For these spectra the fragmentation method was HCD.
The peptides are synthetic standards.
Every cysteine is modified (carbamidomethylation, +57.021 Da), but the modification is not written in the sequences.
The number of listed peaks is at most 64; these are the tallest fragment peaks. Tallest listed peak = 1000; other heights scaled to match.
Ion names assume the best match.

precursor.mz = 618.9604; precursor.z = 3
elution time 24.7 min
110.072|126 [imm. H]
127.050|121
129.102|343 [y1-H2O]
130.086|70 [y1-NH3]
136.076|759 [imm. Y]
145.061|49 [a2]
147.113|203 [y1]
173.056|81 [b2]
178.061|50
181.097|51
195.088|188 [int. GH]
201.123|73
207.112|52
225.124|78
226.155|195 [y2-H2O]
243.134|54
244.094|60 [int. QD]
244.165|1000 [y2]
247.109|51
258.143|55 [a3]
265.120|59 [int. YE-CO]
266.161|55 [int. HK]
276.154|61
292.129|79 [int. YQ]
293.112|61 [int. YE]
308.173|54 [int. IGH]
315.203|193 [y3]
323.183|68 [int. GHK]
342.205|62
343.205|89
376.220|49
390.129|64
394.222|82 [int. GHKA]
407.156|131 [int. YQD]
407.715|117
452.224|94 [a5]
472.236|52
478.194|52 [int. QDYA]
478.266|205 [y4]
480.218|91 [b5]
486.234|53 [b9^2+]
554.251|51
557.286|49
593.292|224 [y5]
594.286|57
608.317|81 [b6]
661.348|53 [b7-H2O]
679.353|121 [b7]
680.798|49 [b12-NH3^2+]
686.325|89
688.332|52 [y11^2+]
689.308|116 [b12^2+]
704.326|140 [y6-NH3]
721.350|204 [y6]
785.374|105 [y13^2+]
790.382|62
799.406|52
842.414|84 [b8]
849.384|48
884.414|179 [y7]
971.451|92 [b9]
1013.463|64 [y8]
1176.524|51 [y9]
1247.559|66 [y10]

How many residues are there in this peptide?
Number of residues: 16.

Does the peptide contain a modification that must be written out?
No modifications to list.

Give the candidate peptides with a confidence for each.
GDIGHKAYEYQDYAPK (near certain, 99%)

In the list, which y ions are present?
y1, y2, y3, y4, y5, y6, y7, y8, y9, y10, y11 and y13.

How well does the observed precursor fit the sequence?
Computed m/z 618.9601, giving +0.5 ppm error.

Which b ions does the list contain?
b2, b5, b6, b7, b8, b9 and b12.

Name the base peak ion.
Ion y2 is the peak at m/z 244.165: the last 2 residues (PK), charge 1+.